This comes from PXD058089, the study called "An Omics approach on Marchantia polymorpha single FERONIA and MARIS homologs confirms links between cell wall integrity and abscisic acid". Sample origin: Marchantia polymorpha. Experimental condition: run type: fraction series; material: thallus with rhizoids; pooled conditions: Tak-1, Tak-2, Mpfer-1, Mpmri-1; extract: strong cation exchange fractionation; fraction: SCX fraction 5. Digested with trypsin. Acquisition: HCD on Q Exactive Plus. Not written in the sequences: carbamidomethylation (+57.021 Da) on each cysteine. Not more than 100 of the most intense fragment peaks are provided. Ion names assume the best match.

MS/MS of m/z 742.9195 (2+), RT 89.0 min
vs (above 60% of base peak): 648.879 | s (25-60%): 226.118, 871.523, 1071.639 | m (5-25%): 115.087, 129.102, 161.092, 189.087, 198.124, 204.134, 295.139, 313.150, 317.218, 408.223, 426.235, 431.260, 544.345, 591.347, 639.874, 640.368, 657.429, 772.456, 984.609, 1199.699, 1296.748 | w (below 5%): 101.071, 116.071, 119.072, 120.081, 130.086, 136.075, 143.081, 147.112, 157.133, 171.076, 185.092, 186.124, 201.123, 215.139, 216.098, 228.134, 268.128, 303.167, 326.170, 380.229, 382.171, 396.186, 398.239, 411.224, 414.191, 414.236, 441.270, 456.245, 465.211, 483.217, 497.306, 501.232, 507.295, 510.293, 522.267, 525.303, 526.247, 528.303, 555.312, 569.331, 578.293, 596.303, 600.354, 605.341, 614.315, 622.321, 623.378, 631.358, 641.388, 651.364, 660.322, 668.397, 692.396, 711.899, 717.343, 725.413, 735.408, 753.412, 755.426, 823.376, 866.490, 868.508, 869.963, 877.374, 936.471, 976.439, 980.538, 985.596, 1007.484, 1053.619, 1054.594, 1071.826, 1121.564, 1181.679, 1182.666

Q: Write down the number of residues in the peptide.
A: It has 14 residues.

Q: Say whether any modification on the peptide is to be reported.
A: The answer is no.

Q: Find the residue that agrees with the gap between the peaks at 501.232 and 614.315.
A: Measured gap 113.083 versus residue mass 113.084: a match to leucine or isoleucine (L/I).

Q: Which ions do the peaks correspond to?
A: 147.11 y1+; 204.13 y2+; 317.22 y3+; 431.26 y4+; 544.35 y5+; 657.43 y6+; 772.46 y7+; 871.52 y8+; 984.61 y9+; 1071.64 y10+; 1199.70 y11+; 600.35 y11++; 1296.75 y12+; 648.88 y12++; 692.40 y13++; 189.09 b2+; 501.23 b5+; 614.32 b6+; 129.10 y1-H2O+; 130.09 y1-NH3+; 186.12 y2-H2O+; 414.24 y4-NH3+; 755.43 y7-NH3+; 1181.68 y11-H2O+; 1182.67 y11-NH3+; 591.35 y11-H2O++; 639.87 y12-H2O++; 640.37 y12-NH3++; 171.08 b2-H2O+; 268.13 b3-H2O+; 396.19 b4-H2O+; 483.22 b5-H2O+; 596.30 b6-H2O+; 161.09 a2+; 185.09 SP internal; 198.12 PQ-CO internal; 201.12 SI internal; 216.10 QS internal; 226.12 PQ internal; 228.13 IN internal; 295.14 SPQ-H2O internal; 313.15 SPQ internal; 398.24 INLG internal; 426.24 PQSI internal; 441.27 IVDL internal; 456.25 DLIN internal; 525.30 PQSIV internal; 101.07 imm. Q

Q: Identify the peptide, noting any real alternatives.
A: TSPQSIVDLINLGK
Posterior probability: 99%